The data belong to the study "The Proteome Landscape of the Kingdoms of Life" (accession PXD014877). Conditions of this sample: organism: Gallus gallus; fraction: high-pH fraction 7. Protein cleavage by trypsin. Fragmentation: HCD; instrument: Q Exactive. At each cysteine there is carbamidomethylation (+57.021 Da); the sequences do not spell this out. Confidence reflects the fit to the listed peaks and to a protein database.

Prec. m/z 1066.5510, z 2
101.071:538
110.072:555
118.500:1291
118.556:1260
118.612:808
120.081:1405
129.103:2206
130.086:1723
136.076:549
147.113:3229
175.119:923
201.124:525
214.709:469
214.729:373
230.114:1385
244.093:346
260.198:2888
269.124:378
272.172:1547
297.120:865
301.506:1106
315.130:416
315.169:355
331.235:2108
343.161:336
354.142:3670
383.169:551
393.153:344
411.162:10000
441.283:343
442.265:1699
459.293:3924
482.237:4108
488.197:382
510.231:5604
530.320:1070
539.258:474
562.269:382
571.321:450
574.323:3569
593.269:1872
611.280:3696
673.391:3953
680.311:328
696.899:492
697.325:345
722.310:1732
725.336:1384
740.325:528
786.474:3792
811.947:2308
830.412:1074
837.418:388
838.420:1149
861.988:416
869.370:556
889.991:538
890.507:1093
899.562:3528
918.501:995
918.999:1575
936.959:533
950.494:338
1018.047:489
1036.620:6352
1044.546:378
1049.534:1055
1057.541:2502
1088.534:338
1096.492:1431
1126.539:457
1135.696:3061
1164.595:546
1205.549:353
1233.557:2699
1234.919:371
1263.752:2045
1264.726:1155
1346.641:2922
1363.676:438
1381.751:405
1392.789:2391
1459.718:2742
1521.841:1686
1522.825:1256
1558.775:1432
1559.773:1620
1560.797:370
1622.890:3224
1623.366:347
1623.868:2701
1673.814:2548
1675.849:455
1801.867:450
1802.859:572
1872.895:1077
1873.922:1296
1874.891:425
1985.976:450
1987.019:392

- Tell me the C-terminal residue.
  Lysine, written K.

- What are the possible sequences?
  [-17.0265]-QGGAGGVTEEQVHLIVDQALK 99%

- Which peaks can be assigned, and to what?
  101.071 -> Q immonium | 110.072 -> H immonium | 129.103 -> y(1)-18 | 130.086 -> y(1)-17 | 147.113 -> y(1) | 201.124 -> int VT | 244.093 -> int DQ | 260.198 -> y(2) | 269.124 -> a(4) | 297.120 -> b(4) | 315.130 -> int DQA | 315.169 -> int GGVT | 331.235 -> y(3) | 343.161 -> int VDQ | 354.142 -> b(5) | 383.169 -> a(6) | 393.153 -> b(6)-18 | 411.162 -> b(6) | 441.283 -> y(4)-18 | 442.265 -> y(4)-17 | 459.293 -> y(4) | 482.237 -> a(7) | 488.197 -> int TEEQ | 510.231 -> b(7) | 574.323 -> y(5) | 593.269 -> b(8)-18 | 611.280 -> b(8) | 673.391 -> y(6) | 696.899 -> y(12)^2+ | 722.310 -> b(9)-18 | 740.325 -> b(9) | 786.474 -> y(7) | 811.947 -> y(14)^2+ | 837.418 -> b(17)^2+ | 869.370 -> b(10) | 889.991 -> y(16)^2+ | 899.562 -> y(8) | 918.501 -> y(17)^2+ | 918.999 -> y(17)^2+ isotope | 936.959 -> b(19)^2+ | 1036.620 -> y(9) | 1057.541 -> parent-18^2+ | 1096.492 -> b(12) | 1135.696 -> y(10) | 1233.557 -> b(13) | 1263.752 -> y(11) | 1346.641 -> b(14) | 1392.789 -> y(12) | 1459.718 -> b(15) | 1521.841 -> y(13) | 1558.775 -> b(16) | 1559.773 -> b(16) isotope | 1622.890 -> y(14) | 1673.814 -> b(17) | 1801.867 -> b(18) | 1802.859 -> b(18) isotope | 1872.895 -> b(19) | 1985.976 -> b(20)

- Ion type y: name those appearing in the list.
  y1, y2, y3, y4, y5, y6, y7, y8, y9, y10, y11, y12, y13, y14, y16 and y17.